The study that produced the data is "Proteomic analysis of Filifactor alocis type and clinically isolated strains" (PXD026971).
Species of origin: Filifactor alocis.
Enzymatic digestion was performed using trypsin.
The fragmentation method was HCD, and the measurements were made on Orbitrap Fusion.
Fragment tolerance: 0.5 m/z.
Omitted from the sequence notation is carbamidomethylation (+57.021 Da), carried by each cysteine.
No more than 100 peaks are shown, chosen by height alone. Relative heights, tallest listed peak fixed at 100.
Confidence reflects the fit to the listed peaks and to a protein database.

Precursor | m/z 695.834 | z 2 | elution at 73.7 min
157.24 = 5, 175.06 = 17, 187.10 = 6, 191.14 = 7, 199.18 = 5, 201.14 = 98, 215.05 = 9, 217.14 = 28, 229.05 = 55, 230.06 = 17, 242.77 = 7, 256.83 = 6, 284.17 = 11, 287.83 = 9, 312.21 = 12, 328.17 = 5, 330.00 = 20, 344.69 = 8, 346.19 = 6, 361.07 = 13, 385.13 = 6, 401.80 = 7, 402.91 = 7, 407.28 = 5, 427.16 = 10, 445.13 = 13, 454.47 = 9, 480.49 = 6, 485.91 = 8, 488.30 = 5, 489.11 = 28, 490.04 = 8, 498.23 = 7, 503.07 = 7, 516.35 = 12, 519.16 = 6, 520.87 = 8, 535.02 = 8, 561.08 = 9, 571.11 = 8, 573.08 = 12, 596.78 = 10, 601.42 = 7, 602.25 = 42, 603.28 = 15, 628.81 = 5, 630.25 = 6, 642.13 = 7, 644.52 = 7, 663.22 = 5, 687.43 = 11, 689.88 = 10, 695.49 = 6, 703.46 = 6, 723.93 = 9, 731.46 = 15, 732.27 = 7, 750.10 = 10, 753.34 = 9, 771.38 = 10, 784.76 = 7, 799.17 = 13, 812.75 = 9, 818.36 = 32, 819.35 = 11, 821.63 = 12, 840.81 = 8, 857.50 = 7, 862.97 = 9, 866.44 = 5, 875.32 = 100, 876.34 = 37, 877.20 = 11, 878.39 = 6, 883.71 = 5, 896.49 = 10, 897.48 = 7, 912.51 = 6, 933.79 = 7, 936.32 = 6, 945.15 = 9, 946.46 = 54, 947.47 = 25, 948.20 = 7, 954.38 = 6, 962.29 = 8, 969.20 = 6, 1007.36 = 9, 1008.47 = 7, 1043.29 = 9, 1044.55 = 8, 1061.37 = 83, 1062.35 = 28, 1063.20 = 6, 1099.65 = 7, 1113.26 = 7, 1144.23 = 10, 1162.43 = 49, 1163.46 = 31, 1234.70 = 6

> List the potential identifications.
* DLTDAGSEIQWR [0.99]

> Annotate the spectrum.
875.32 is y7 | 201.14 is a2 | 1061.37 is y9 | 229.05 is b2 | 946.46 is y8 | 1162.43 is y10 | 602.25 is y4 | 876.34 is y7 13C | 818.36 is y6 | 1163.46 is y10 13C | 489.11 is y3 | 1062.35 is y9 13C | 947.47 is y8 13C | 330.00 is b3 | 175.06 is y1 | 603.28 is y4 13C | 445.13 is b4 | 361.07 is y2 | 312.21 is b3-H2O | 573.08 is b6 | 819.35 is y6 13C | 427.16 is b4-H2O | 490.04 is y3 13C | 498.23 is b5-H2O | 642.13 is b7-H2O

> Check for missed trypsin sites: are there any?
It has none.

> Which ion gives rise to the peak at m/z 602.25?
The ion y4 accounts for m/z 602.25: the last 4 residues (IQWR), charge 1+.

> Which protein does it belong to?
Repeat protein (HMPREF0389_01703, E8RKA3), residues 67 to 78.

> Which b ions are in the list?
b2, b3, b4 and b6.